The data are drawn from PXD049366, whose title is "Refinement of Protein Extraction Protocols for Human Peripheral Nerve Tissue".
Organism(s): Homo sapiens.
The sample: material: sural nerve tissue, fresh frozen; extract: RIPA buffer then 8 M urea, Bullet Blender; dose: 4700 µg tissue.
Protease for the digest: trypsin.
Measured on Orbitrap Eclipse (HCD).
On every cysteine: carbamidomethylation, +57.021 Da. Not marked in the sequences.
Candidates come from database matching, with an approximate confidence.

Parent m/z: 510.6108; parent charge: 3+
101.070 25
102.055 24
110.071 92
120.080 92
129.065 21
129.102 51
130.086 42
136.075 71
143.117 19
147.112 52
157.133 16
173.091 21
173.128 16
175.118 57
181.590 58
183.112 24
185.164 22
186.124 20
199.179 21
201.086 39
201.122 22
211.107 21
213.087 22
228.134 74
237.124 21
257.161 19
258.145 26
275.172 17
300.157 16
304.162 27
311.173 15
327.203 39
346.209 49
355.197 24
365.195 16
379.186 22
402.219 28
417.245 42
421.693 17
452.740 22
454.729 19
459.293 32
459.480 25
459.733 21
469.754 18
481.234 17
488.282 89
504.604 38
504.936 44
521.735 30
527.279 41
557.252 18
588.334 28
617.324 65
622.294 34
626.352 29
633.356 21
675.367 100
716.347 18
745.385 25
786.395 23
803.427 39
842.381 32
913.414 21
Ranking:
1. LNVAEVTQSEIAQK: confident, 99%
PTMs: none
Theoretical neutral mass: 1528.8097 Da
Mass error: +0.6 ppm
Bond coverage: 11 of 13
Neutral mass: 1528.811 Da
Matched peaks: y(6) (675.367), b(2) (228.134), y(1) (147.112), y(1)-H2O (129.102), y(3) (346.209), precursor-NH3^3+ (504.936), y(1)-NH3 (130.086), b(5) (527.279), b(3) (327.203), y(7) (803.427), precursor-H2O^3+ (504.604), y(4) (459.293), b(6) (626.352), y(5) (588.334), y(7)^2+ (402.219), y(2)-NH3 (258.145), imm(Q) (101.070), imm(E) (102.055), y(7)-NH3 (786.395), y(8)^2+ (452.740), b(2)-NH3 (211.107), y(2)-H2O (257.161), y(2) (275.172), int VAE (300.157)